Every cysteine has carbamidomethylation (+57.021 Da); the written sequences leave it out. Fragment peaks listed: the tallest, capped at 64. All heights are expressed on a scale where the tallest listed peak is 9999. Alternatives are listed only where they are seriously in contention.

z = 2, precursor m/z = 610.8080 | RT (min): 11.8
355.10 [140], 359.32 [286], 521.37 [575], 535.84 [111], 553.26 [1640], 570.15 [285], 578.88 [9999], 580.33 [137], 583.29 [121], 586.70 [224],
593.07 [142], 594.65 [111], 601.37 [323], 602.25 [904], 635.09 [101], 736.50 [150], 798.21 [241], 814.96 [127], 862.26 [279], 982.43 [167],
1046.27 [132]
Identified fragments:
m/z 359.32: y3 +ALR
m/z 553.26: y9++
m/z 862.26: b7
Leading candidate: DVNRTM(+15.99)EALR
P(correct): 99%
Monoisotopic mass: 1219.5979 Da | Precursor error: +2.9 ppm | Backbone bonds with an ion: 2 of 9 | Protein: Putative dehydrogenase (C8U37_11045, A0A2T5IJY0) | Protein positions: 312-321 | Organism: Trichococcus patagoniensis | Measured neutral mass: 1219.601 Da | Residues whose order the peaks leave open: V2-E7, A8-R10

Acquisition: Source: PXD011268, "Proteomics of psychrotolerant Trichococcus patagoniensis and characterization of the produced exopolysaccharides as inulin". This sample is of Trichococcus patagoniensis origin. Experimental condition: strain: DSM 18806T; material: cells; treatment: growth at 0 °C; extract: French press lysate, in-gel tryptic digest; fraction: gel slice c. Digested with trypsin. Precursors were fragmented using CID; instrument: LTQ Orbitrap. The fragment scans are low resolution (about ±0.5 m/z).